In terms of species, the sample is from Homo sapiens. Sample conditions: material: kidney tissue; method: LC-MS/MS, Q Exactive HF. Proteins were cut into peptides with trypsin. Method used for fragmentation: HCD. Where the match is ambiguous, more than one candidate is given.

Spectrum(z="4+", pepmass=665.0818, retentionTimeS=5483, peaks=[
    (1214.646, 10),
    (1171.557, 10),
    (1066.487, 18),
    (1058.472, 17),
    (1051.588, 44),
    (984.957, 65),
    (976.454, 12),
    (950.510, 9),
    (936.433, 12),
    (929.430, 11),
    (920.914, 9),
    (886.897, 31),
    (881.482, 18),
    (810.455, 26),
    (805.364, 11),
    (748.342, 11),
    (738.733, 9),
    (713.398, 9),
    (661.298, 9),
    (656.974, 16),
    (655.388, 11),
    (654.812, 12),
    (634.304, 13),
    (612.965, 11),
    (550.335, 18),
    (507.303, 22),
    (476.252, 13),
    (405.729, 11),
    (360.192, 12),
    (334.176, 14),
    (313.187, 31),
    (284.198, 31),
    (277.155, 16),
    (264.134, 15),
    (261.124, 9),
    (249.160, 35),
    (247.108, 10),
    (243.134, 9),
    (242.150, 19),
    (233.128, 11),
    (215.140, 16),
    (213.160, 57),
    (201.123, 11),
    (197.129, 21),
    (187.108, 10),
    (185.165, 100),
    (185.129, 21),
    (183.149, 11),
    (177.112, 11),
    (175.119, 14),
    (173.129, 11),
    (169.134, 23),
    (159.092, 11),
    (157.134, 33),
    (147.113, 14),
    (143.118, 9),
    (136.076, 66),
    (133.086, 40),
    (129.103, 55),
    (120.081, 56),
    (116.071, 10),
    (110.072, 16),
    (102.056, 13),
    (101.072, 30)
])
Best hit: VIALQYPVYWDHLEFC[Carbamidomethyl]DGFRK picked at isotope +1 - 0.90
PTMs: carbamidomethylation on C16
Calculated mass: 2655.2944 Da
Share of listed intensity explained: 67%
Bond coverage: 13 of 20
Protein match: Maspardin (SPG21, Q9NZD8)
Position in protein: 73-93
Interpreted peaks: 147.113 y_1; 507.303 y_4; 929.430 y_7; 1058.472 y_8; 1171.557 y_9; 654.812 y_10++; 805.364 y_12++; 886.897 y_13++; 936.433 y_14++; 984.957 y_15++; 656.974 y_15+++; 1066.487 y_16++; 213.160 b_2; 284.198 b_3; 129.103 y_1-H2O; 185.165 a_2; 157.134 int IA-CO; 169.134 int PV-CO; 185.129 int IA; 197.129 int PV; 215.140 int LE-CO; 233.128 int YP-CO; 242.150 int LQ; 243.134 int LE; 261.124 int YP; 313.187 int ALQ; 360.192 int YPV; 476.252 int ALQY; 661.298 int PVYWD; 101.072 imm Q; 102.056 imm E; 110.072 imm H; 120.081 imm F; 136.076 imm Y; 159.092 imm W